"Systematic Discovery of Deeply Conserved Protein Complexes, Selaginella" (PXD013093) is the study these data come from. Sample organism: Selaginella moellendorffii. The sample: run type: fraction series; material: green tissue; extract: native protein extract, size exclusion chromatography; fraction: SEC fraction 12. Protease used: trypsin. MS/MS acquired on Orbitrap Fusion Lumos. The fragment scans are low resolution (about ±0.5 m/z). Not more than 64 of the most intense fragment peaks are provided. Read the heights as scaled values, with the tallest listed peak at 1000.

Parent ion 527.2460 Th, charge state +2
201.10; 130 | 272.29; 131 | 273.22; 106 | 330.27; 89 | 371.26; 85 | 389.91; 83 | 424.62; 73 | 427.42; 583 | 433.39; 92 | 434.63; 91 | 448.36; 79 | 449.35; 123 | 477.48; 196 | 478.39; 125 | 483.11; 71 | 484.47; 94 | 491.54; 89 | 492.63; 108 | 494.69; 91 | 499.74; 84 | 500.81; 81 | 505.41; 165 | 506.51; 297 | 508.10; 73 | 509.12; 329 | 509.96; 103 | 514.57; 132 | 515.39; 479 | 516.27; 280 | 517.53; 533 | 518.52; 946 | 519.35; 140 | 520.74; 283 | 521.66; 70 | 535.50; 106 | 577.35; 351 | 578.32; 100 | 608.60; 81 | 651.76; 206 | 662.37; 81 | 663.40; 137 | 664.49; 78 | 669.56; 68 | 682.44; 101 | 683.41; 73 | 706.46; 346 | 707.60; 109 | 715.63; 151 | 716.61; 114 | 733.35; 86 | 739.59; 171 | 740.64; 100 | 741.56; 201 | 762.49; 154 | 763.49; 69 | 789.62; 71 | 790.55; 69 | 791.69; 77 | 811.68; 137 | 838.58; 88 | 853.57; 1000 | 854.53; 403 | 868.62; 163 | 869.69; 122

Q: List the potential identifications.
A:
1. VTFEADESR, 98%

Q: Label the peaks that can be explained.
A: b(2) at 201.10, b(3)-H2O at 330.27, y(7)²⁺ at 427.42, b(4) at 477.48, y(4) at 506.51, precursor-H2O²⁺ at 518.52, y(5) at 577.35, y(5) iso1 at 578.32, b(6) at 663.40, b(6) iso1 at 664.49, y(6) at 706.46, y(6) iso1 at 707.60, y(7) at 853.57, y(7) iso1 at 854.53

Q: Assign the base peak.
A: The signal at m/z 853.57 corresponds to y(7), namely the last 7 residues (FEADESR), charge 1+.

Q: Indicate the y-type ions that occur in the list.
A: y4, y5, y6 and y7.

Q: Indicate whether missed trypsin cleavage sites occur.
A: The peptide contains none.